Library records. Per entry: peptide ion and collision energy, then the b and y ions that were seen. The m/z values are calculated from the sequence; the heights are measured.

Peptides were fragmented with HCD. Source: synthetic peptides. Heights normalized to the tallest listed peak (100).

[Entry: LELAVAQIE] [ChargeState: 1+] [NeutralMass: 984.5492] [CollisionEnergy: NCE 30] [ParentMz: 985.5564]
Peak: 148.060 / 16 y1
Peak: 243.134 / 55 b2
Peak: 261.145 / 29 y2
Peak: 356.218 / 69 b3
Peak: 389.203 / 10 y3
Peak: 427.255 / 100 b4
Peak: 460.240 / 9 y4
Peak: 526.324 / 48 b5
Peak: 559.309 / 5 y5
Peak: 597.361 / 36 b6
Peak: 725.419 / 32 b7
Peak: 838.503 / 11 b8

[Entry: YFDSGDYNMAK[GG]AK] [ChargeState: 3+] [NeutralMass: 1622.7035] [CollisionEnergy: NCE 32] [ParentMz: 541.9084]
Peak: 147.113 / 13 y1
Peak: 218.150 / 27 y2
Peak: 311.139 / 16 b2
Peak: 426.166 / 14 b3
Peak: 460.288 / 59 y3
Peak: 513.198 / 4 b4
Peak: 531.325 / 100 y4
Peak: 570.219 / 3 b5
Peak: 662.365 / 52 y5
Peak: 685.246 / 24 b6
Peak: 776.408 / 30 y6
Peak: 848.310 / 8 b7
Peak: 939.472 / 11 y7
Peak: 962.353 / 8 b8
Peak: 1054.499 / 3 y8
Peak: 1111.520 / 6 y9

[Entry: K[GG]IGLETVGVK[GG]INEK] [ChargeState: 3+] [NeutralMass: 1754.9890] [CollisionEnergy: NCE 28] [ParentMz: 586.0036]
Peak: 147.113 / 8 y1
Peak: 276.155 / 4 y2
Peak: 356.229 / 14 b2
Peak: 373.214 / 10 y5 2+
Peak: 378.716 / 5 b6 2+
Peak: 390.198 / 15 y3
Peak: 413.251 / 3 b3
Peak: 422.748 / 17 y6 2+
Peak: 428.250 / 2 b7 2+
Peak: 451.259 / 34 y7 2+
Peak: 456.761 / 3 b8 2+
Peak: 500.793 / 14 y8 2+
Peak: 503.282 / 27 y4
Peak: 526.335 / 5 b4
Peak: 551.317 / 6 y9 2+
Peak: 615.838 / 3 y10 2+
Peak: 627.364 / 6 b10 2+
Peak: 655.377 / 19 b5
Peak: 700.891 / 22 y12 2+
Peak: 745.420 / 52 y5
Peak: 756.425 / 56 b6
Peak: 757.433 / 24 y13 2+
Peak: 844.489 / 15 y6
Peak: 855.493 / 15 b7
Peak: 901.510 / 100 y7
Peak: 912.515 / 21 b8
Peak: 1000.579 / 10 y8
Peak: 1011.583 / 6 b9
Peak: 1101.626 / 5 y9

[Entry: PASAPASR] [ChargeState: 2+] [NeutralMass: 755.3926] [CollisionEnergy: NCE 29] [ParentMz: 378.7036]
Peak: 169.097 / 33 b2
Peak: 175.119 / 8 y1
Peak: 215.624 / 5 y4 2+
Peak: 256.129 / 17 b3
Peak: 327.166 / 3 b4
Peak: 333.188 / 3 y3
Peak: 430.241 / 50 y4
Peak: 501.278 / 14 y5
Peak: 588.310 / 100 y6
Peak: 659.347 / 88 y7

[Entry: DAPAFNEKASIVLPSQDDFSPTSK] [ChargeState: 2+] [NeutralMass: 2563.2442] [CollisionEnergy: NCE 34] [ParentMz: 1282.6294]
Peak: 234.145 / 15 y2
Peak: 284.124 / 15 b3
Peak: 355.161 / 16 b4
Peak: 432.245 / 65 y4
Peak: 502.230 / 11 b5
Peak: 519.277 / 33 y5
Peak: 616.273 / 5 b6
Peak: 666.346 / 23 y6
Peak: 745.315 / 9 b7
Peak: 781.373 / 21 y7
Peak: 896.400 / 11 y8
Peak: 944.447 / 21 b9
Peak: 1031.479 / 9 b10
Peak: 1144.563 / 6 b11
Peak: 1189.597 / 9 y22 2+
Peak: 1208.543 / 100 y11
Peak: 1243.632 / 11 b12
Peak: 1321.627 / 36 y12
Peak: 1356.716 / 8 b13
Peak: 1420.695 / 18 y13
Peak: 1533.780 / 5 y14
Peak: 1620.812 / 9 y15
Peak: 1691.849 / 10 y16

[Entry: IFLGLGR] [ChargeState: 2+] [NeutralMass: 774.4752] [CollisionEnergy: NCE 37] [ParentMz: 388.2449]
Peak: 175.119 / 29 y1
Peak: 232.140 / 9 y2
Peak: 261.160 / 20 b2
Peak: 345.224 / 6 y3
Peak: 402.246 / 68 y4
Peak: 515.330 / 100 y5
Peak: 662.398 / 36 y6

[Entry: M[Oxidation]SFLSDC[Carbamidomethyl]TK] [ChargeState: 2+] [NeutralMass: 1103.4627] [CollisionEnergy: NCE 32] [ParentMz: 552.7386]
Peak: 147.113 / 6 y1
Peak: 235.075 / 43 b2
Peak: 248.160 / 9 y2
Peak: 362.171 / 3 y6 2+
Peak: 382.143 / 32 b3
Peak: 408.191 / 25 y3
Peak: 495.227 / 2 b4
Peak: 523.218 / 19 y4
Peak: 610.250 / 100 y5
Peak: 723.334 / 69 y6
Peak: 870.403 / 41 y7
Peak: 957.435 / 20 y8

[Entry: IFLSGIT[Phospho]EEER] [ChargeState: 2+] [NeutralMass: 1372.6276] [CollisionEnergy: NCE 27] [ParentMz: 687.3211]
Peak: 175.119 / 6 y1
Peak: 261.160 / 100 b2
Peak: 304.162 / 5 y2
Peak: 374.244 / 16 b3
Peak: 433.204 / 8 y3
Peak: 461.276 / 6 b4
Peak: 500.703 / 9 y8 2+
Peak: 518.297 / 5 b5
Peak: 557.245 / 28 y9 2+
Peak: 562.247 / 9 y4
Peak: 630.779 / 13 y10 2+
Peak: 631.381 / 5 b6
Peak: 743.261 / 7 y5
Peak: 856.345 / 3 y6
Peak: 913.366 / 30 y7
Peak: 1000.398 / 74 y8
Peak: 1113.482 / 64 y9
Peak: 1260.551 / 10 y10

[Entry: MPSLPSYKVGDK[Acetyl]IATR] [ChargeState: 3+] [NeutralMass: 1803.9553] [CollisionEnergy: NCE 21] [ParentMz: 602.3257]
Peak: 229.101 / 6 b2
Peak: 316.133 / 4 b3
Peak: 429.217 / 13 b4
Peak: 451.259 / 2 y8 2+
Peak: 502.268 / 2 b9 2+
Peak: 588.292 / 5 b11 2+
Peak: 630.393 / 4 y5
Peak: 640.354 / 2 y11 2+
Peak: 688.880 / 100 y12 2+
Peak: 745.420 / 9 y6
Peak: 788.938 / 33 y14 2+
Peak: 802.442 / 5 y7
Peak: 837.465 / 46 y15 2+
Peak: 901.510 / 3 y8

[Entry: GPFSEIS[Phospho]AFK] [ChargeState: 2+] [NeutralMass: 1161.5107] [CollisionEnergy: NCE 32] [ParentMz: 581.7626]
Peak: 147.113 / 24 y1
Peak: 155.081 / 100 b2
Peak: 294.181 / 26 y2
Peak: 302.150 / 21 b3
Peak: 365.218 / 10 y3
Peak: 389.182 / 7 b4
Peak: 518.225 / 4 b5
Peak: 532.217 / 8 y4
Peak: 553.252 / 6 y9 2+
Peak: 645.301 / 3 y5
Peak: 774.343 / 4 y6
Peak: 861.375 / 36 y7
Peak: 1008.444 / 28 y8

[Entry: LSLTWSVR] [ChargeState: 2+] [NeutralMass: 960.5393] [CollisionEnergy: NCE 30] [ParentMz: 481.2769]
Peak: 175.119 / 11 y1
Peak: 201.123 / 32 b2
Peak: 274.153 / 2 y4 2+
Peak: 274.187 / 3 y2
Peak: 324.677 / 3 y5 2+
Peak: 361.219 / 21 y3
Peak: 415.255 / 3 b4
Peak: 547.299 / 67 y4
Peak: 648.346 / 100 y5
Peak: 761.430 / 78 y6
Peak: 848.462 / 81 y7

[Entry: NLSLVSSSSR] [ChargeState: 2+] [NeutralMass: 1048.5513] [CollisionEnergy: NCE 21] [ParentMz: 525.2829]
Peak: 228.134 / 55 b2
Peak: 262.151 / 1 y2
Peak: 315.166 / 10 b3
Peak: 349.183 / 3 y3
Peak: 411.719 / 2 y8 2+
Peak: 428.250 / 9 b4
Peak: 436.215 / 9 y4
Peak: 468.261 / 4 y9 2+
Peak: 523.247 / 44 y5
Peak: 527.319 / 13 b5
Peak: 614.351 / 3 b6
Peak: 622.315 / 44 y6
Peak: 735.400 / 28 y7
Peak: 822.432 / 100 y8

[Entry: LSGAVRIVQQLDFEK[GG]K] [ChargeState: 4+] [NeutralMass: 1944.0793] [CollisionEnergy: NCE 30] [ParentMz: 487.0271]
Peak: 147.113 / 11 y1
Peak: 201.123 / 30 b2
Peak: 258.145 / 3 b3
Peak: 329.182 / 4 b4
Peak: 333.184 / 6 y4 2+
Peak: 349.221 / 4 b7 2+
Peak: 389.251 / 35 y2
Peak: 398.756 / 7 b8 2+
Peak: 462.785 / 16 b9 2+
Peak: 518.293 / 27 y3
Peak: 526.814 / 11 b10 2+
Peak: 584.352 / 15 b6
Peak: 611.339 / 4 y15 3+
Peak: 665.362 / 53 y4
Peak: 697.436 / 8 b7
Peak: 759.425 / 4 y11 2+
Peak: 780.389 / 100 y5
Peak: 796.504 / 16 b8
Peak: 808.960 / 3 y12 2+
Peak: 844.478 / 7 y13 2+
Peak: 872.989 / 4 y14 2+
Peak: 893.473 / 21 y6
Peak: 924.562 / 18 b9
Peak: 1021.531 / 5 y7
Peak: 1052.621 / 5 b10